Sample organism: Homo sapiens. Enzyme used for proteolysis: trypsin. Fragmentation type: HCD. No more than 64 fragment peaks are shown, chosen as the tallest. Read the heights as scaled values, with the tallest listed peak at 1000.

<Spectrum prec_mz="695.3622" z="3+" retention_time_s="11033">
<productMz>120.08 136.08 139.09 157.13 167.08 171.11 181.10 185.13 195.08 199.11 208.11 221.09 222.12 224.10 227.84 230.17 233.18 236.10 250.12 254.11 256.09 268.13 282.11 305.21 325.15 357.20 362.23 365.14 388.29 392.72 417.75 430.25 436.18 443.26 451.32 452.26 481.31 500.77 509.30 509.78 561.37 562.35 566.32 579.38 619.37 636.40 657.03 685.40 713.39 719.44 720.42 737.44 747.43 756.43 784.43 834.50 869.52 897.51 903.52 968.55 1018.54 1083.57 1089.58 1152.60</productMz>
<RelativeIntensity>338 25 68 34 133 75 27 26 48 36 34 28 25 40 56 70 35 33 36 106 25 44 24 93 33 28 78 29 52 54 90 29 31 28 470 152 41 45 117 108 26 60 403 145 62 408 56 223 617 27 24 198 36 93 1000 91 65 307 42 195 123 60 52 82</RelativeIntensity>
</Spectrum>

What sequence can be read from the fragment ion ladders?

The precursor m/z of 695.3622 at charge 3+ translates to a neutral mass of 2083.065 Da.

The y ladder begins at 19.018 (water plus a proton) and is read from the C-terminus:
y1 451.32: +432.30 = K(+304.21)
y2 579.38: +128.06 = Q
y3 636.40: +57.02 = G
y4 737.44: +101.04 = T
y5 834.50: +97.06 = P
Last y ion to MH+: 1249.57 = residues not identified by this step

b series (read from the N-terminus; start 1.007, a proton):
b1 362.23: +361.22 = G with the terminal +304.21
b2 509.30: +147.07 = F
b3 566.32: +57.02 = G
b4 713.39: +147.07 = F
b5 784.43: +71.04 = A
b6 897.51: +113.08 = L/I
b7 968.55: +71.04 = A
b8 1083.57: +115.02 = D

Joining the ladders at b 1083.57 and y 834.50: 167.01 = S(+79.97)

Sequence matched: (+304.21)-GFGFAIADS(+79.97)PTGQK(+304.21) (theoretical mass 2083.064 Da). The mass differences alone cannot distinguish L from I.

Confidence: 99%
Matched peaks: F immonium (120.08); int(AI-CO) (157.13); int(PT-CO) (171.11); int(PT-H2O) (181.10); int(AI) (185.13); int(PT) (199.11); tag ion (305.21); b(1) (362.23); y(5)^2+ (417.75); y(1) (451.32); y(6)-H3PO4^2+ (452.26); a(2) (481.31); b(2) (509.30); y(7)-H3PO4^2+ (509.78); y(2)-H2O (561.37); y(2)-NH3 (562.35); b(3) (566.32); y(2) (579.38); y(3)-NH3 (619.37); y(3) (636.40); a(4) (685.40); b(4) (713.39); y(4)-H2O (719.44); y(4)-NH3 (720.42); y(4) (737.44); a(5) (756.43); b(5) (784.43); y(5) (834.50); a(6) (869.52); b(6) (897.51); y(6)-H3PO4 (903.52); b(7) (968.55); y(7)-H3PO4 (1018.54); b(8) (1083.57); y(8)-H3PO4 (1089.58); b(9)-H3PO4 (1152.60)